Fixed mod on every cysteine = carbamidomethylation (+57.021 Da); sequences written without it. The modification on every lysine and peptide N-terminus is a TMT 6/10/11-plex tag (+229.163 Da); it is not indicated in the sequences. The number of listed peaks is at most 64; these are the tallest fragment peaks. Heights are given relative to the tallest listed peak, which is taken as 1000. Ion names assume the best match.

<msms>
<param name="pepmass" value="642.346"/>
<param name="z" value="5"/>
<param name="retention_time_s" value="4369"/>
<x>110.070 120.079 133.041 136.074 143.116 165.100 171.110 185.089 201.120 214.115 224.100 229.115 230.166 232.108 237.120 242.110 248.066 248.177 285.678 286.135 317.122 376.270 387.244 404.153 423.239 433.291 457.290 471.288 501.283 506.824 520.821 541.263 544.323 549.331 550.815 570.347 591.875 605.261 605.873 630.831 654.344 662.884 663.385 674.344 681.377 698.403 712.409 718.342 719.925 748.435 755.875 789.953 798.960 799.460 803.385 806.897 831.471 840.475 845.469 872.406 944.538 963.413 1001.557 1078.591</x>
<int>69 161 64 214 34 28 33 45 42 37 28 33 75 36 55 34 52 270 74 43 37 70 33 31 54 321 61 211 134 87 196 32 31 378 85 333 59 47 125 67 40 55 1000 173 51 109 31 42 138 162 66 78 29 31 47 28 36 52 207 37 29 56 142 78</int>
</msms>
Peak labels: 110.070 (imm(H)), 120.079 (imm(F)), 133.041 (imm(C(cam))), 136.074 (imm(Y)), 143.116 (internal-IG-CO), 171.110 (internal-IG), 201.120 (internal-ID-CO), 229.115 (internal-ID), 230.166 (cleaved tag), 248.066 (internal-SC), 285.678 (y3²⁺), 286.135 (internal-GID), 317.122 (internal-CVG), 376.270 (y1), 404.153 (internal-SCVG), 423.239 (y5²⁺), 433.291 (y2), 501.283 (y7²⁺), 520.821 (b6²⁺), 549.331 (b7²⁺), 550.815 (y8²⁺), 570.347 (y3), 605.873 (b8²⁺), 630.831 (y9²⁺), 663.385 (b9²⁺), 674.344 (y10²⁺), 681.377 (y4-NH3), 698.403 (y4), 719.925 (b10²⁺), 748.435 (b11²⁺), 755.875 (y11²⁺), 789.953 (b12-H2O²⁺), 798.960 (b12²⁺), 799.460 (b12²⁺ isotope), 840.475 (b13-H2O²⁺), 845.469 (y5), 944.538 (y6), 1001.557 (y7)
Interpretation: AKN[Ammonia-loss]TAIGIDLGTTYSCVGVFQHGK
Estimated confidence: fair, 70%
Alternative assignments: something unlisted [speculative, 30%]
Measured neutral mass: 3206.694 Da

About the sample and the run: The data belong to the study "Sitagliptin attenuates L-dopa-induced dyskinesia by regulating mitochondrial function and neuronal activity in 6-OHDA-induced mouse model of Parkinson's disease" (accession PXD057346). The sample was taken from Mus musculus. Experimental condition: run type: fraction series; material: striatum; mixed conditions: vehicle + L-dopa and sitagliptin + L-dopa; fraction: fraction 01. The protein sample was treated with trypsin for digestion. Acquisition: HCD on Orbitrap Exploris 240.